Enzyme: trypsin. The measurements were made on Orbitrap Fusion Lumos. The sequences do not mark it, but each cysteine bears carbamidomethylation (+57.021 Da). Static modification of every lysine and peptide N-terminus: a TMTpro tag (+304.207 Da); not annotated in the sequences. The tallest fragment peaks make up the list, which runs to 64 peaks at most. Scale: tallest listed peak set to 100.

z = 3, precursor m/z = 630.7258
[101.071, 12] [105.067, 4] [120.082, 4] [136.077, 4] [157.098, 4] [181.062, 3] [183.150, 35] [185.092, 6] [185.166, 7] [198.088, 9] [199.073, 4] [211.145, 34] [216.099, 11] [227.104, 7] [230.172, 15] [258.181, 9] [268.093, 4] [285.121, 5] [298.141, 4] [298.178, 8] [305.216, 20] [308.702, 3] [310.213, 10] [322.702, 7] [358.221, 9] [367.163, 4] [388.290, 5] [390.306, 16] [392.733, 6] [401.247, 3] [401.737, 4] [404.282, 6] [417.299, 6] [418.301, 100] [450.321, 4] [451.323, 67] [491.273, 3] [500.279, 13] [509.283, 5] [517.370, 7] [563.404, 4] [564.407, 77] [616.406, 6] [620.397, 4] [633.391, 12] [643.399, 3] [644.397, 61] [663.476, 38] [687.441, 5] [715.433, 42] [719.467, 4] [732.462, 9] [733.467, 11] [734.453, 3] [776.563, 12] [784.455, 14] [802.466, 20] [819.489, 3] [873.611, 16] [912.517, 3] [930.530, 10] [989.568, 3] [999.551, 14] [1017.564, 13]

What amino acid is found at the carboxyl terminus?
Lysine (K).

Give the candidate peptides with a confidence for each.
LPEASQSPLVLK (almost certain, 99%)

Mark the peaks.
451.323: y1 +K
564.407: y2 +L
663.476: y3 +V
776.563: y4 +L
873.611: y5 +P
418.301: b1 +L
644.397: b3 +PE
715.433: b4 +A
802.466: b5 +S
930.530: b6 +Q
1017.564: b7 +S
784.455: b5-18
912.517: b6-18
999.551: b7-18
390.306: a1
616.406: a3
687.441: a4
989.568: a7
157.098: SP-28 internal
183.150: PL-28 internal
185.092: SP internal
198.088: SQ-18 internal
211.145: PL internal
216.099: SQ internal
227.104: PE internal
298.141: PEA internal
298.178: SPL internal
310.213: PLV internal
101.071: imm. Q
305.216: intact tag

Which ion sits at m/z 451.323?
The ion y1 accounts for m/z 451.323: the last residue (K), charge 1+.

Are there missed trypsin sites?
Missed cleavages: none.

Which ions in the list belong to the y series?
y1, y2, y3, y4 and y5.

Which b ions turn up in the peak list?
b1, b3, b4, b5, b6 and b7.